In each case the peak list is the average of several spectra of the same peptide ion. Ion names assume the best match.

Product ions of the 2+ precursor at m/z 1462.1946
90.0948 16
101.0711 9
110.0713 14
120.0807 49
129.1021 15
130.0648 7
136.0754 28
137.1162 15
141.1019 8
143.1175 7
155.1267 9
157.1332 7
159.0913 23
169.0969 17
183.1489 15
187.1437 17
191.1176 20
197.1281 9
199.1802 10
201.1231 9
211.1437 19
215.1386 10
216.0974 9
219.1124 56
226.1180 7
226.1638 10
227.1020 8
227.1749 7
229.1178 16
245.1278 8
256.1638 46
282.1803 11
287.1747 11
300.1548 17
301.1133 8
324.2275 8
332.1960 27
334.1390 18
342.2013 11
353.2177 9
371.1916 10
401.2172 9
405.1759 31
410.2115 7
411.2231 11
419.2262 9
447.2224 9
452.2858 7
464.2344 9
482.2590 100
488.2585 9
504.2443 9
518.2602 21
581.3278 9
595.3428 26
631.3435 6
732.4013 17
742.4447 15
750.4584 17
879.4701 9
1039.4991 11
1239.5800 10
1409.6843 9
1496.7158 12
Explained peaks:
110.0713 Imm-H
120.0807 Imm-F
136.0754 Imm-Y
191.1176 a2
219.1124 b2
300.1548 internal IDA
332.1960 b3
342.2013 internal IID
371.1916 internal GLAE
411.2231 internal LPEA
631.3435 b6
Rank 1: FAIIDAVN(deam)GEEYLSGLAEC(cam)FHLPEAR(cit)
How sure: uncertain
Not ruled out: none

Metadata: The sample derives from Escherichia coli. The fragments were produced by HCD.